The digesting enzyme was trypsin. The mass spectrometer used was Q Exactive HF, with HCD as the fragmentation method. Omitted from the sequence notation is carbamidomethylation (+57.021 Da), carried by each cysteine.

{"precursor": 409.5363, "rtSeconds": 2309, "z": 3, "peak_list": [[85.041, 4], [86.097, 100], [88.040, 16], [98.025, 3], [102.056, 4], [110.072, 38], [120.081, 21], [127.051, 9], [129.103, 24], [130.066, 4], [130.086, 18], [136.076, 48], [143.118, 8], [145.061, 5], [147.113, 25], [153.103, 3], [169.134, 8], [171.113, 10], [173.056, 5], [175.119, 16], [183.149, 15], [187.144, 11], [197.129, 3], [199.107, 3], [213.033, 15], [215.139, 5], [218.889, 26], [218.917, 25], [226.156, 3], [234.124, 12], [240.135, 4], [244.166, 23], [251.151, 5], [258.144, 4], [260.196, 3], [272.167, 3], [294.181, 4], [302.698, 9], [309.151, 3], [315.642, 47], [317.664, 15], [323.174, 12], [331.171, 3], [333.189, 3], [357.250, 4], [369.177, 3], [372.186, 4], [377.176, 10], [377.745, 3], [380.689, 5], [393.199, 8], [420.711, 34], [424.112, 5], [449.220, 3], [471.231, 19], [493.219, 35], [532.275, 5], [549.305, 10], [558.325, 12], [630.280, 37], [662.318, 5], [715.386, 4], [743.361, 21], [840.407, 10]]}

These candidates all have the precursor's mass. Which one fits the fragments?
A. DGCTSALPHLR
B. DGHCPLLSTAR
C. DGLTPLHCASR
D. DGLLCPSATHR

C fits best.

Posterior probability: 0.99
Labelled peaks:
86.097  Imm-L/I
315.642  y5++
110.072  Imm-H
630.280  y5
493.219  y4
420.711  y7++
743.361  y6
471.231  y8++
175.119  y1
88.040  a1
187.144  internal-LT-CO
171.113  internal-GL
840.407  y7
143.118  internal-GL-CO
215.139  internal-LT
145.061  a2
251.151  internal-LH
173.056  b2
258.144  a3
372.186  y6++
197.129  internal-LT-H2O
333.189  y3
199.107  internal-TP
369.177  b4-H2O